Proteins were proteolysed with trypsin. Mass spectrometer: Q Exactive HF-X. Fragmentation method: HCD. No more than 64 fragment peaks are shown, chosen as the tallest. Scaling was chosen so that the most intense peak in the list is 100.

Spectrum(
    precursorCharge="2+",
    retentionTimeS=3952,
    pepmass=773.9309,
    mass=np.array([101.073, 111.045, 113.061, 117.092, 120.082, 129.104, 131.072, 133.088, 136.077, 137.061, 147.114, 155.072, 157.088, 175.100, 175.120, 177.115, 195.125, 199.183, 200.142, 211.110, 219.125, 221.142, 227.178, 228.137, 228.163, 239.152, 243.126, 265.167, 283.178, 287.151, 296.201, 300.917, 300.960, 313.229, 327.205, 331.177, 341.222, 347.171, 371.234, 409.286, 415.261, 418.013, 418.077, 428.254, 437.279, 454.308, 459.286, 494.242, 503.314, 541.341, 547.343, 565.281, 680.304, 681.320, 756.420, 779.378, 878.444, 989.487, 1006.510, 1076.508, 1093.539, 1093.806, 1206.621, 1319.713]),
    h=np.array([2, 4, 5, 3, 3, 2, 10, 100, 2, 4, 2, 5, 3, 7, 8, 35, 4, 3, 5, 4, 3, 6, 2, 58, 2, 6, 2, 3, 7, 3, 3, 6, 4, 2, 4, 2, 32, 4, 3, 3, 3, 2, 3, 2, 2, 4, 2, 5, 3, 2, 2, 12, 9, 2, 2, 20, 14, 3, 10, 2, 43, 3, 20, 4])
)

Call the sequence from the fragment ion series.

The precursor m/z of 773.9309 at charge 2+ translates to a neutral mass of 1545.847 Da.

y series, C-terminal residue first, counted from water plus a proton (19.018):
y1 175.120: +156.102 = R
y3 347.171: +172.051 = a gap consistent with D + G
y4 494.242: +147.071 = F
y5 565.281: +71.039 = A
y6 680.304: +115.023 = D
y7 779.378: +99.074 = V
y8 878.444: +99.066 = V
y9 1006.510: +128.066 = Q
y10 1093.539: +87.029 = S
y11 1206.621: +113.082 = L/I
y12 1319.713: +113.092 = L/I
From the last y ion to the intact peptide (MH+): 227.14 = a gap consistent with A + R, or L/I + N, or Q + V

Reading the b ions from the N-terminus, with a proton (1.007) as the start:
b2 228.137: +227.130 = a gap consistent with A + R, or L/I + N, or Q + V
b3 341.222: +113.085 = L/I
b4 454.308: +113.086 = L/I
b5 541.341: +87.033 = S

Sequence with mass gaps: <gap 227.130>LLSQVVDAF<gap 172.051>R. Each L may be isoleucine.

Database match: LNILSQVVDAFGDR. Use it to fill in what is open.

227.130 Da is LN, whose residues add up to 227.127.
172.051 Da is GD, whose residues add up to 172.048.
Its calculated mass is 1545.815 Da, and the precursor gives 1545.847.

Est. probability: 0.90
Identified fragments:
Q immonium	101.073
F immonium	120.082
y1	175.120
int IL-28	199.183
a2	200.142
b2-17	211.110
int IL	227.178
b2	228.137
a3	313.229
int QVV	327.205
b3	341.222
y3	347.171
int NILS	428.254
b4-17	437.279
b4	454.308
y4	494.242
b5	541.341
y5	565.281
y6	680.304
y7	779.378
y8	878.444
y9-17	989.487
y9	1006.510
y10-17	1076.508
y10	1093.539
y11	1206.621
y12	1319.713